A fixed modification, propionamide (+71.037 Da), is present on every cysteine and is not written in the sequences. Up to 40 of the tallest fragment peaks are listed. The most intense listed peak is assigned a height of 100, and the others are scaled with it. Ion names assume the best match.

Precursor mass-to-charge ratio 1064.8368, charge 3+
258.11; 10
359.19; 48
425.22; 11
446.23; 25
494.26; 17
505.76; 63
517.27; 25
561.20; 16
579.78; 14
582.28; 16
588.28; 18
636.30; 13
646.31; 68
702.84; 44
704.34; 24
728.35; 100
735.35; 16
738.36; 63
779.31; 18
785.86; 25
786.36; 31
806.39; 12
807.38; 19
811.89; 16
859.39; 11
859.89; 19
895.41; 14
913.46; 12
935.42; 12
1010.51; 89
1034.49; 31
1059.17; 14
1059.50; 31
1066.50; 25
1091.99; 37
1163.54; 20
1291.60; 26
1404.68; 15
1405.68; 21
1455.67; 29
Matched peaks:
y3: 359.19
y4: 446.23
y5: 517.27
y6: 646.31
y9: 913.46
y10: 1010.51
y10++: 505.76
y12++: 636.30
y14: 1455.67
y14++: 728.35
y15++: 785.86
y16++: 859.39
b4: 425.22
b5: 588.28
b6: 735.35
b7: 806.39
b8: 935.42
b9: 1034.49
b10: 1163.54
b11: 1291.60
b12: 1404.68
parent-NH3+++: 1059.17
EQ internal: 258.11
PPGIE internal: 494.26
y15++ 13C: 786.36
y16++ 13C: 859.89
parent-NH3+++ 13C: 1059.50
b12 13C: 1405.68
Proposed peptide: NPVNYFAEVEQIAFDPSNM[Oxidation]PPGIEASPDK
Probability: 98%
Modifications: oxidation on M19
Monoisotopic mass: 3191.4757 Da
Intensity explained: 73%
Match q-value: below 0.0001
Measured neutral mass: 3191.489 Da
Order not fixed by the main ion series: N1-N4, P16-S17, N18-M19, P21-I23, P27-K29

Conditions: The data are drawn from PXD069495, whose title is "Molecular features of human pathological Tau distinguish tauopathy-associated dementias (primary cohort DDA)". The biological material was derived from Homo sapiens. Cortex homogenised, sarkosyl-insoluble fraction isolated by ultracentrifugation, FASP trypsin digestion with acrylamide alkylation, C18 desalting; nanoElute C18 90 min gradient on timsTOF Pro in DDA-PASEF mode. The sample: material: cerebral cortex; clinical group: Alzheimer disease; extract: sarkosyl-insoluble fraction. Proteins were proteolysed with trypsin. The spectra were recorded on timsTOF Pro.